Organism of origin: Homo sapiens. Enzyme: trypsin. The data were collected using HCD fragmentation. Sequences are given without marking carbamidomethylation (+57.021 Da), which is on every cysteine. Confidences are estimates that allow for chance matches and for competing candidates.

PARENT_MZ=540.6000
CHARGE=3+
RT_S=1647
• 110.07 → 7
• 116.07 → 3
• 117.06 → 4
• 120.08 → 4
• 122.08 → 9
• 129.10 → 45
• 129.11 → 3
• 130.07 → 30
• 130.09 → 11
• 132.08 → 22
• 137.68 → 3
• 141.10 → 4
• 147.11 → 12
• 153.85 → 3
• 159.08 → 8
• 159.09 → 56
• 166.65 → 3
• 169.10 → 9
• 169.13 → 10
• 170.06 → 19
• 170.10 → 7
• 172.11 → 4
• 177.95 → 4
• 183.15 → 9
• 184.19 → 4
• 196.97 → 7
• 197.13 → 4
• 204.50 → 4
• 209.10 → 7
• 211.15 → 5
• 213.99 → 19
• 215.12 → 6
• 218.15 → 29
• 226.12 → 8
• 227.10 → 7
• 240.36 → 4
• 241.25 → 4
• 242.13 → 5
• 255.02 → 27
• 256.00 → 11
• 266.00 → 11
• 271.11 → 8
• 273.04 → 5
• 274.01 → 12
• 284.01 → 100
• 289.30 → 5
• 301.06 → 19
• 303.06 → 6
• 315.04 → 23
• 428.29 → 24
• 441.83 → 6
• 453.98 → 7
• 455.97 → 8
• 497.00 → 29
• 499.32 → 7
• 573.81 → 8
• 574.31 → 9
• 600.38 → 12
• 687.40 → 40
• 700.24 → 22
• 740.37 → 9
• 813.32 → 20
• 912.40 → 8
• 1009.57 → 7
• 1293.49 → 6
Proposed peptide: WTGETN[Deamidated]DKSTAPIAK
P(correct): 0.90
Mods: deamidation on N6
Calculated monoisotopic mass: 1618.7839 Da
Backbone bonds with an ion: 7 of 14
Taxon: Homo sapiens
Residues the ladder does not order: W1-E4, T5-K8, P12-I13
Peak annotations:
- 129.10: y1-H2O
- 130.09: y1-NH3
- 147.11: y1
- 159.09: imm. W
- 218.15: y2
- 428.29: y4
- 499.32: y5
- 573.81: y11++
- 574.31: y11++ isotope
- 600.38: y6
- 687.40: y7